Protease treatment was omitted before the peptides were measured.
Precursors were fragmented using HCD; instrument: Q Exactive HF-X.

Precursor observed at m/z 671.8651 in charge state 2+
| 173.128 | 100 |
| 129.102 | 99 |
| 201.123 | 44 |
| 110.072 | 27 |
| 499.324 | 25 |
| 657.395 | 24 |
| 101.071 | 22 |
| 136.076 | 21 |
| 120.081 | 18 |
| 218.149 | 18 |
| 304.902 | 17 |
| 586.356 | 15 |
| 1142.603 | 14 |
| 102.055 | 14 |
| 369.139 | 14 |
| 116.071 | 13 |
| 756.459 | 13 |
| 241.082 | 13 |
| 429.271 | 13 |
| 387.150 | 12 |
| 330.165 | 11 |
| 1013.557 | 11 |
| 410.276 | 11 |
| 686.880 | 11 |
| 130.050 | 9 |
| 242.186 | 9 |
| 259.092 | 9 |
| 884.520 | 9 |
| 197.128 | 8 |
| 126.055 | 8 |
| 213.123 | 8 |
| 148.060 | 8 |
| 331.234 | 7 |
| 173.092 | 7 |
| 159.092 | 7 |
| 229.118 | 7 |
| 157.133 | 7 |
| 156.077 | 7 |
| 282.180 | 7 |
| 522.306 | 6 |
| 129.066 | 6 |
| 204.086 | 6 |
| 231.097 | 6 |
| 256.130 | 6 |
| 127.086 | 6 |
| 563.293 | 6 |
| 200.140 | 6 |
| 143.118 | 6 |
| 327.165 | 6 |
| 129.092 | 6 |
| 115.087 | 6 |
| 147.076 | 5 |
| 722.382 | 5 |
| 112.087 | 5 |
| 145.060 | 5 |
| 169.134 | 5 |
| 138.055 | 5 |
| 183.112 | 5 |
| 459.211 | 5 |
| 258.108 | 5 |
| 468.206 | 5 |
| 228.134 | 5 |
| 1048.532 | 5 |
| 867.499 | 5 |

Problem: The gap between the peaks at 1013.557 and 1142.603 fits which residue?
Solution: Observed 129.046, residue mass 129.043, matched to glutamate (E).

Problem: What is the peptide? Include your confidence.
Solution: TVEEQVASPALKA
Confidence: 99%
Other candidates: n/a

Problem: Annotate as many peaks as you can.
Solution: imm(Q) = 101.071, imm(E) = 102.055, a2 = 173.128, b2-H2O = 183.112, y2-H2O = 200.140, b2 = 201.123, y2 = 218.149, internal-ASP = 256.130, internal-PAL = 282.180, internal-ASPA = 327.165, b3 = 330.165, y3 = 331.234, internal-EEQ-H2O = 369.139, internal-EEQ = 387.150, internal-PALK = 410.276, b4 = 459.211, y5 = 499.324, y11-NH3(2+) = 563.293, y6 = 586.356, y7 = 657.395, y8 = 756.459, y9-NH3 = 867.499, y9 = 884.520, y10 = 1013.557, y11 = 1142.603

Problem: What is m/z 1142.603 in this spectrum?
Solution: The ion at m/z 1142.603 is y11, corresponding to the last 11 residues (EEQVASPALKA), charge 1+.

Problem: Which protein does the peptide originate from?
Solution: Cuticle protein 6 (HERILL_LOCUS6001, A0A7R8ULE0), residues 346 to 358.

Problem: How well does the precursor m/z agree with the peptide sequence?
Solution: Calculated m/z 671.8643 implies an error of +1.2 ppm.